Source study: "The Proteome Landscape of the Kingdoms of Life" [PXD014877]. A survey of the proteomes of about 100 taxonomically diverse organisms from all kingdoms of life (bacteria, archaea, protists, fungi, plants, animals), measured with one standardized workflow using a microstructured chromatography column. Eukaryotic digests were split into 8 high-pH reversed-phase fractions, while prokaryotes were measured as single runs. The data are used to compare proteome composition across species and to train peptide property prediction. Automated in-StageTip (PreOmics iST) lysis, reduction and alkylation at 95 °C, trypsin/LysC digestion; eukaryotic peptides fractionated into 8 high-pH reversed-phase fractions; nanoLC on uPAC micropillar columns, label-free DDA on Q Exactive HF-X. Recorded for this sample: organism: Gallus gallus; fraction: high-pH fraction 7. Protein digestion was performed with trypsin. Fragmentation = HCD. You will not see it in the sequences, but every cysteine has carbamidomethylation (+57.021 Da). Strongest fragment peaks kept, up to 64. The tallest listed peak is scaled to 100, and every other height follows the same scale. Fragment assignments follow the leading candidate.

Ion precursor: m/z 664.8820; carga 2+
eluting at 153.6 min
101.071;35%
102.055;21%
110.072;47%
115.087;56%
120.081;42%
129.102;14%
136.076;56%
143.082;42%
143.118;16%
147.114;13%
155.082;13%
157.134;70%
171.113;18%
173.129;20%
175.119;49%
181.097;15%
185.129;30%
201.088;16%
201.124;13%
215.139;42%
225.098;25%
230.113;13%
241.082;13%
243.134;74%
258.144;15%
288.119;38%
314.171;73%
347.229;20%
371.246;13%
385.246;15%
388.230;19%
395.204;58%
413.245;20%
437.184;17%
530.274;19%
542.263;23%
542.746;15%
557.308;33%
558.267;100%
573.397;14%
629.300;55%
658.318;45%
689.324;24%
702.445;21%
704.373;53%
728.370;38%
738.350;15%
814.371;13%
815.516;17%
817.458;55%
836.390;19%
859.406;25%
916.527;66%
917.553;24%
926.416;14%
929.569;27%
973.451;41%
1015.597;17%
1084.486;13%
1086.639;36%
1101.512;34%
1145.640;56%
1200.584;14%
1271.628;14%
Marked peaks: [(243.13, "b2"), (314.17, "b3"), (916.53, "y8"), (817.46, "y7"), (704.37, "y6"), (175.12, "y1"), (120.08, "imm. F"), (215.14, "a2"), (1086.64, "y10"), (557.31, "y5"), (102.06, "imm. E"), (413.25, "b4"), (1015.60, "y9"), (385.25, "a4")]
Match: IEAVVLFGEPVR (confidence 99%)
Calculated monoisotopic mass: 1327.7500 Da
Precursor error: -0.4 ppm
Backbone bonds with an ion: 7 of 11
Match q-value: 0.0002
Source protein: Haloacid dehalogenase-like hydrolase domain-containing 5 (CECR5L, A0A8V1AID4)
Protein's organism: Gallus gallus
Stretches of unproven order: I1-E2, G8-V11